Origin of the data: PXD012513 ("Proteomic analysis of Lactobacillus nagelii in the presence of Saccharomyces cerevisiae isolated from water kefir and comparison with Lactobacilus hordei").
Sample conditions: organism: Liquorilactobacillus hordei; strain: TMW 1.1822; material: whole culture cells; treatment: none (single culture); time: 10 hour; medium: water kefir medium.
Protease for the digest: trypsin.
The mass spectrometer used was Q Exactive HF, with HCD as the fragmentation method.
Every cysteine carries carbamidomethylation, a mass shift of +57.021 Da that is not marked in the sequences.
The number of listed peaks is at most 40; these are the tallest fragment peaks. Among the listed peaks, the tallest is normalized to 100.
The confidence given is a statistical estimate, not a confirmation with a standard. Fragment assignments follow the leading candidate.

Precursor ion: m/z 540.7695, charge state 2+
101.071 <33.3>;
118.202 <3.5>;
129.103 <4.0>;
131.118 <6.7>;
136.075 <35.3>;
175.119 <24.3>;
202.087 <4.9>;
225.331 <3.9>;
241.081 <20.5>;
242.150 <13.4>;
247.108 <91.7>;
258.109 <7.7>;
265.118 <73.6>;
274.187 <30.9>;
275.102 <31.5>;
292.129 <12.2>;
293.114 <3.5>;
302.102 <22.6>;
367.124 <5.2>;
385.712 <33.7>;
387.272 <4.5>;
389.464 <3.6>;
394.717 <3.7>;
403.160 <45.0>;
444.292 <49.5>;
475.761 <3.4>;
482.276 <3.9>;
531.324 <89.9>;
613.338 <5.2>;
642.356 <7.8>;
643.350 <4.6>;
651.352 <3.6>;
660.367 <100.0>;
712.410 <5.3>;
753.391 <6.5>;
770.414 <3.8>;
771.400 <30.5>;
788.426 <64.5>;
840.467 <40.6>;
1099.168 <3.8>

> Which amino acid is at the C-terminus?
R, arginine.

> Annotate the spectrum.
175.119 y_1 | 274.187 y_2 | 387.272 y_3 | 444.292 y_4 | 531.324 y_5 | 660.367 y_6 | 788.426 y_7 | 394.717 y_7^2+ | 293.114 b_2 | 642.356 y_6-18 | 770.414 y_7-18 | 771.400 y_7-17 | 385.712 y_7-18^2+ | 275.102 b_2-18 | 403.160 b_3-18 | 265.118 a_2 | 258.109 int QE | 292.129 int YQ | 101.071 immonium Q | 136.075 immonium Y

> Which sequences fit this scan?
EYQESGLVR [0.99]

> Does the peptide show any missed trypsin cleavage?
Missed sites: 0.

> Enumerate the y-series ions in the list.
y1, y2, y3, y4, y5, y6 and y7.